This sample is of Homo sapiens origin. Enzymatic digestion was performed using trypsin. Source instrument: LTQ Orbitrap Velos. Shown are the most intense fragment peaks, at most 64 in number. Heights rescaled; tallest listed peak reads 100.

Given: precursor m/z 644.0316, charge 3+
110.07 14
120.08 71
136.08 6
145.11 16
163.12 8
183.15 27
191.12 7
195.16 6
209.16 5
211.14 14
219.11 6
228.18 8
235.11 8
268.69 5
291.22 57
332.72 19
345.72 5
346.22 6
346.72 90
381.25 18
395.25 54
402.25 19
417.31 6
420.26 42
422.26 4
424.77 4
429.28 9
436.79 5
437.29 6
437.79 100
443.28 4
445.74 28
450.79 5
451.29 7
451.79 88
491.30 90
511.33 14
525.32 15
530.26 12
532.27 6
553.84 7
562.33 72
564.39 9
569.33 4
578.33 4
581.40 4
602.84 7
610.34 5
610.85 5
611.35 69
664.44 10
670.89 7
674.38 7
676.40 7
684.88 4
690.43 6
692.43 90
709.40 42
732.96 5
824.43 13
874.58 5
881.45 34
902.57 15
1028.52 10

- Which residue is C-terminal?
  Lysine, K.

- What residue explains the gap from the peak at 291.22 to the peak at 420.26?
  The gap comes to 129.04. The residue that fits is glutamate (E), residue mass 129.04.

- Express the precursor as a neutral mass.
  Using (m/z − 1.00728) × 3, the mass is 1929.073 Da.

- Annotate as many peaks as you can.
  y1 = 291.22, y2 = 420.26, y3 = 491.30, y4 = 562.33, y5 = 709.40, y6 = 824.43, y7 = 881.45, y8 = 1028.52, b1 = 417.31, b1^2+ = 209.16, b3 = 692.43, b3^2+ = 346.72, b4^2+ = 395.25, b5 = 902.57, b5^2+ = 451.79, b6^2+ = 525.32, b7^2+ = 553.84, b8^2+ = 611.35, b9^2+ = 684.88, y2-H2O = 402.25, b5-NH3^2+ = 443.28, b8-NH3^2+ = 602.84, a3 = 664.44, a5 = 874.58, internal PL-CO = 183.15, internal FA-CO = 191.12, internal PL = 211.14, internal FA = 219.11, internal PLFGD = 530.26, immonium F = 120.08, whole tag = 145.11

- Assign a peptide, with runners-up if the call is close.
  (+144.10)-K(+144.10)FQPLFGDFAAEK(+144.10)
Posterior probability: 99%

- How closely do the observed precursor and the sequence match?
  The m/z calculates to 644.0315, so the error is +0.2 ppm.

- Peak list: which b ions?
  b1, b3, b4, b5, b6, b7, b8 and b9.

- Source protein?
  Ribosome biogenesis regulatory protein homolog (RRS1, Q15050), residues 253 to 265.

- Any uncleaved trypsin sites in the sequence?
  It contains 1, located after K1.